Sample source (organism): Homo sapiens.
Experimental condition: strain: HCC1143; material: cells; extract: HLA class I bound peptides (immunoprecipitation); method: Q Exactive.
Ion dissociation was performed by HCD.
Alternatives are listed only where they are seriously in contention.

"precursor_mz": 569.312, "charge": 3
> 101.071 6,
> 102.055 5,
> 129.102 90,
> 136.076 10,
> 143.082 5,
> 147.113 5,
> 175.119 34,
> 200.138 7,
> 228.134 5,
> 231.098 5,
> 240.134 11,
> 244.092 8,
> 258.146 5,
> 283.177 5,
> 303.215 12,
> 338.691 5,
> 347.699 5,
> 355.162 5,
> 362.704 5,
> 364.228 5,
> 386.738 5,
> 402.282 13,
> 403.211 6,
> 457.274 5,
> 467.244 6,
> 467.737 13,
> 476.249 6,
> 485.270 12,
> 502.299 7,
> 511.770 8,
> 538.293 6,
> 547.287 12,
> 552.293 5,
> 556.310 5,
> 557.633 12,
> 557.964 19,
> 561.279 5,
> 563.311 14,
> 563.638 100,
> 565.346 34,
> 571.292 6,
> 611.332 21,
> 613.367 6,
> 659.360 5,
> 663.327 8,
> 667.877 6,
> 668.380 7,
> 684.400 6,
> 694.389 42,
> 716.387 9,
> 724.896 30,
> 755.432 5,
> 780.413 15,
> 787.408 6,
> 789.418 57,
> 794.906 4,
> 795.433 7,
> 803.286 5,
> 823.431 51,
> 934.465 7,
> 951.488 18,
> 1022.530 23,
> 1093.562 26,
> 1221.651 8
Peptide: KENLKAAQEEYVKR - near certain, 99%
Molecular formula: C74H124N22O24
Calculated monoisotopic mass: 1704.9159 Da
Cleavages seen: 13 of 13
Protein's organism: Homo sapiens
Residues the ladder does not order: none
Explained peaks: 101.071: imm(Q) | 102.055: imm(E) | 136.076: imm(Y) | 143.082: int. AA | 175.119: y(1) | 200.138: int. KA | 228.134: int. NL | 240.134: b(2)-H2O | 244.092: int. EN | 258.146: b(2) | 283.177: y(4)(2+) | 303.215: y(2) | 338.691: y(5)-H2O(2+) | 347.699: y(5)(2+) | 355.162: b(3)-NH3 | 402.282: y(3) | 403.211: y(6)-H2O(2+) | 457.274: a(4) | 467.244: y(7)-H2O(2+) | 467.737: y(7)-NH3(2+) | 476.249: y(7)(2+) | 485.270: b(4) | 511.770: y(8)(2+) | 547.287: y(9)(2+) | 563.311: precursor-H2O(3+) | 563.638: precursor-NH3(3+) | 565.346: y(4) | 571.292: b(10)(2+) | 611.332: y(10)(2+) | 613.367: b(5) | 659.360: y(11)-NH3(2+) | 667.877: y(11)(2+) | 668.380: y(11)(2+)+i | 684.400: b(6) | 694.389: y(5) | 716.387: y(12)-NH3(2+) | 724.896: y(12)(2+) | 755.432: b(7) | 780.413: y(13)-H2O(2+) | 789.418: y(13)(2+) | 823.431: y(6) | 934.465: y(7)-NH3 | 951.488: y(7) | 1022.530: y(8) | 1093.562: y(9) | 1221.651: y(10)